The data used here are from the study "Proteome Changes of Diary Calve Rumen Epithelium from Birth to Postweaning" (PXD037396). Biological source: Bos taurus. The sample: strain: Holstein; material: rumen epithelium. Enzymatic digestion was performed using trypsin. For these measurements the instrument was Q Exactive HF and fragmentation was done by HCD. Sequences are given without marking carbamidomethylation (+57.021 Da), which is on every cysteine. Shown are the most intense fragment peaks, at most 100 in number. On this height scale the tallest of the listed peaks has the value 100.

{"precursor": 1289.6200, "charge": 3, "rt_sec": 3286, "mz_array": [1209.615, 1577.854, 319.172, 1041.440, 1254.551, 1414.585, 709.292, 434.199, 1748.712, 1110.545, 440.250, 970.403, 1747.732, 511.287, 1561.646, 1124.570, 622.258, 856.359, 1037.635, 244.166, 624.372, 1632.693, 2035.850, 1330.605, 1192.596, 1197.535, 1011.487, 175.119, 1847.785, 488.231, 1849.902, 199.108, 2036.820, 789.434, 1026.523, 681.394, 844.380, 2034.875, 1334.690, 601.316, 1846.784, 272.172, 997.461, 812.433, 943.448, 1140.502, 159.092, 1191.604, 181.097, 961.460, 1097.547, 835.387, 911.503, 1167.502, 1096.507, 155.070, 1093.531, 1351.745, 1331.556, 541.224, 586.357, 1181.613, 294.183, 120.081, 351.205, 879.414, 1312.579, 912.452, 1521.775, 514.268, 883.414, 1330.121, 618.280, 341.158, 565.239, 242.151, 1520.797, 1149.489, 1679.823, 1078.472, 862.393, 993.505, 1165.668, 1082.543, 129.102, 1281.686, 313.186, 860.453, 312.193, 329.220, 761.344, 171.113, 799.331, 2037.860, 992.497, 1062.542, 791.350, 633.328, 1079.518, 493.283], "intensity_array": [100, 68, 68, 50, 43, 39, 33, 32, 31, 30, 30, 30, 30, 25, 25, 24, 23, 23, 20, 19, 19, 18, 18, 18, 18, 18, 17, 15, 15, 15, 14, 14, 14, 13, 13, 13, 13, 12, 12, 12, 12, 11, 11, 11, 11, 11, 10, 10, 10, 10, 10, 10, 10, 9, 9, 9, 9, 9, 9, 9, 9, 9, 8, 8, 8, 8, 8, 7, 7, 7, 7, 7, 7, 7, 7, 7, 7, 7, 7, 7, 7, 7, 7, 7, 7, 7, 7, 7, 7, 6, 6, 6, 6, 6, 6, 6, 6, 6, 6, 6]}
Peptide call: FKVEESYNLVPTLQALGMVDAFCGGVANFSGMN(deam)GSR
Reliability: 0.98
Mods: deamidation on N33
Precursor error: +6.9 ppm
Matched intensity: 55%
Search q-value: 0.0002
Protein match: Serpin domain-containing protein (LOC519132, A0AAA9SCI0)
Position in protein: 286-321
Organism: Bos taurus
Measured neutral mass: 3865.838 Da
Stretches of unproven order: F1-E5, S6-Y7, P11-L13, Q14-A15, L16-M18, G34-S35
Labelled peaks:
175.119  y(1)
319.172  y(3)
434.199  y(4)
565.239  y(5)
622.258  y(6)
709.292  y(7)
856.359  y(8)
970.403  y(9)
1041.440  y(10)
1140.502  y(11)
1197.535  y(12)
1254.551  y(13)
1414.585  y(14)
1561.646  y(15)
1632.693  y(16)
1747.732  y(17)
1846.784  y(18)
633.328  b(5)
883.414  b(7)
997.461  b(8)
1110.545  b(9)
1209.615  b(10)
1520.797  b(13)
860.453  b(15) 2+
1191.604  b(10)-H2O
1192.596  b(10)-NH3
1181.613  a(10)
171.113  internal LG
181.097  internal PT-H2O
199.108  internal PT
242.151  internal LQ
294.183  internal PTL-H2O
312.193  internal PTL
313.186  internal LQA
440.250  internal PTLQ
511.287  internal PTLQA
624.372  internal PTLQAL
120.081  F immonium
1847.785  y(18) isotope